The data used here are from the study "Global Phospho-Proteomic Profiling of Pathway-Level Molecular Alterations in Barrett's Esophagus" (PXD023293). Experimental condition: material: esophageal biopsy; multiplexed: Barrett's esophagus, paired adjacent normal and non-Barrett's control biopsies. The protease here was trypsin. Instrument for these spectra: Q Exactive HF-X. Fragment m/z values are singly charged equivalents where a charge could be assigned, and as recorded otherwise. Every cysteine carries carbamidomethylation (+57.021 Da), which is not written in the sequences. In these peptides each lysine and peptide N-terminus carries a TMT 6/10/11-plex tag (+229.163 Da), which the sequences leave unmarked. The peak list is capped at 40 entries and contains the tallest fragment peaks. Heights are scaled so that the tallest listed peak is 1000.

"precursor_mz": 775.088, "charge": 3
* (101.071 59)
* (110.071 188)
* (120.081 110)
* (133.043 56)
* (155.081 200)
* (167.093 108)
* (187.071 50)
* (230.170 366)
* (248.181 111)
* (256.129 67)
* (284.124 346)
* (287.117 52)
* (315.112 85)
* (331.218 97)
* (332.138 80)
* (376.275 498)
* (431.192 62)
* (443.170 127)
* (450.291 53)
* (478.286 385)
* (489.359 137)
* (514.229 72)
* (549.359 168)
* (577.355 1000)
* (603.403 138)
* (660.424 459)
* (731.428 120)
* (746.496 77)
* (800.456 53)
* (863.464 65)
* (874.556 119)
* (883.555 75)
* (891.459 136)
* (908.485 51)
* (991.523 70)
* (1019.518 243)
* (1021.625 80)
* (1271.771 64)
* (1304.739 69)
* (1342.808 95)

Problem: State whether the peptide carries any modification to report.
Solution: None to report.

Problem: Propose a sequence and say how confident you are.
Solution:
1. TFVPGCQPGEFTLGNIK: 99%

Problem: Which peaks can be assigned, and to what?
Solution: {"376.275": "y1", "489.359": "y2", "603.403": "y3", "660.424": "y4", "874.556": "y6", "1021.625": "y7", "1304.739": "y10", "331.218": "b1", "478.286": "b2", "577.355": "b3", "731.428": "b5", "891.459": "b6", "1019.518": "b7", "450.291": "a2", "549.359": "a3", "863.464": "a6", "991.523": "a7", "155.081": "PG internal", "187.071": "GE internal", "284.124": "PGE internal", "315.112": "PGC internal", "431.192": "PGEF internal", "443.170": "PGCQ internal", "101.071": "immonium Q", "120.081": "immonium F", "133.043": "immonium C(cam)", "230.170": "whole tag"}

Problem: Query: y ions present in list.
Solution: y1, y2, y3, y4, y6, y7 and y10.